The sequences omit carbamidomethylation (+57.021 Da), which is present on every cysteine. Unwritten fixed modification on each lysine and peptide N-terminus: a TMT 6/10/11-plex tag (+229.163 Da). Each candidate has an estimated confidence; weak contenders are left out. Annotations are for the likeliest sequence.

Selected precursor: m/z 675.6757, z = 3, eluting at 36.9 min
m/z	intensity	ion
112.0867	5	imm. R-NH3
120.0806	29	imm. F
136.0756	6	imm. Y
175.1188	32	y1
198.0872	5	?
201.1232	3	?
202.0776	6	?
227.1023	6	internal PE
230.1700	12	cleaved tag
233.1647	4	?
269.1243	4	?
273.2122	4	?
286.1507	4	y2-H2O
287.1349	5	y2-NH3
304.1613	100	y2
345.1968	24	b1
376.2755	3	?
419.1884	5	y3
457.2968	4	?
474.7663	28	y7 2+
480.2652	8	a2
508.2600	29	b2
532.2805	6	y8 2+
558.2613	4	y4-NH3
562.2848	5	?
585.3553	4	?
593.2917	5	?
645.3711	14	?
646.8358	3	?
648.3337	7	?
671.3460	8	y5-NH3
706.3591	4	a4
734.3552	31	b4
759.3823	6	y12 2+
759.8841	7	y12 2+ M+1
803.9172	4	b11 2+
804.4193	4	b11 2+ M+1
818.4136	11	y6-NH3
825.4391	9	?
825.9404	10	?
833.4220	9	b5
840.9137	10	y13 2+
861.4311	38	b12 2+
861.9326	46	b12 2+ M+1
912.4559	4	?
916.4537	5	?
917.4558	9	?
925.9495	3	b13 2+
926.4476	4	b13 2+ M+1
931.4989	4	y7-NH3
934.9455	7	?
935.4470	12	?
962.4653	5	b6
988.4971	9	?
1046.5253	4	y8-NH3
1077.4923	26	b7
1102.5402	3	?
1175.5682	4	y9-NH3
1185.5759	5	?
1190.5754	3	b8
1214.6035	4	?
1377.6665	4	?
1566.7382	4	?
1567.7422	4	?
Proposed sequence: DYPEVEDLFIRDER
ID confidence: 99%
Modified residues: only the fixed ones
Formula: C87[13C]4H138N21[15N]O30
Calculated mass: 2024.0054 Da
Error: -0.1 ppm
Intensity explained: 77%
Backbone bonds with an ion: 10 of 13
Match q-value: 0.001
From protein: GNAT family N-acetyltransferase (EU348_10545, A0A411DMJ9)
Order not shown by the fragments: P3-E4, F9-R11

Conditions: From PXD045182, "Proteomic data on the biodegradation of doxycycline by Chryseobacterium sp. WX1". Species sampled: Chryseobacterium sp. P567. Recorded for this sample: strain: WX1; material: cells; time: 24 h; medium: doxycycline degradation medium. The digest was prepared with trypsin. Measured on Orbitrap Exploris 480 (HCD).